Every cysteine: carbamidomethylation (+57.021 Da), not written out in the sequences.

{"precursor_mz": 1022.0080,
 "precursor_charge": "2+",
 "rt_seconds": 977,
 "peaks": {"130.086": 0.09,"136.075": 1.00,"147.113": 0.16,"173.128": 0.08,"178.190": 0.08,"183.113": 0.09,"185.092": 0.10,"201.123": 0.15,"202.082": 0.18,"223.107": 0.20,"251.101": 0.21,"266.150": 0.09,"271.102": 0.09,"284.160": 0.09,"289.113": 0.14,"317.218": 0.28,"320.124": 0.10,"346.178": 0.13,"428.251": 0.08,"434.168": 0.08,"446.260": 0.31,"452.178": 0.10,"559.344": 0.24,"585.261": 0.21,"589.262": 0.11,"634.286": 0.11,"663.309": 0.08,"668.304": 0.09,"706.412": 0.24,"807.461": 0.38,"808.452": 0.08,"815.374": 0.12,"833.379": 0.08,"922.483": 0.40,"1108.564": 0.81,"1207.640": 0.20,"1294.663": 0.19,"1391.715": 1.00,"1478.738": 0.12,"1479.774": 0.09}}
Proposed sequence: LSYSNSPSVWDTFIEGLK - confident
Precursor error: +0.9 ppm; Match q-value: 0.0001; Order not shown by the fragments: L1-S2, Y3-N5, G16-L17
Assigned peaks: 147.11 (y1); 317.22 (y3); 446.26 (y4); 559.34 (y5); 706.41 (y6); 807.46 (y7); 922.48 (y8); 1108.56 (y9); 1207.64 (y10); 1294.66 (y11); 1391.72 (y12); 1478.74 (y13); 201.12 (b2); 130.09 (y1-NH3); 428.25 (y4-H2O); 183.11 (b2-H2O); 346.18 (b3-H2O); 634.29 (b6-H2O); 173.13 (a2); 185.09 (int SP); 202.08 (int SN); 223.11 (int SY-CO); 251.10 (int SY); 266.15 (int PSV-H2O); 271.10 (int SNS-H2O); 284.16 (int PSV); 289.11 (int SNS); 452.18 (int SYSN); 136.08 (imm Y)

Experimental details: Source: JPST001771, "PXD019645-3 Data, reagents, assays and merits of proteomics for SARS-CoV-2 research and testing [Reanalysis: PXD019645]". The sample: material: cells. The proteins were cleaved with trypsin. Mass spectrometer: Orbitrap Fusion Lumos.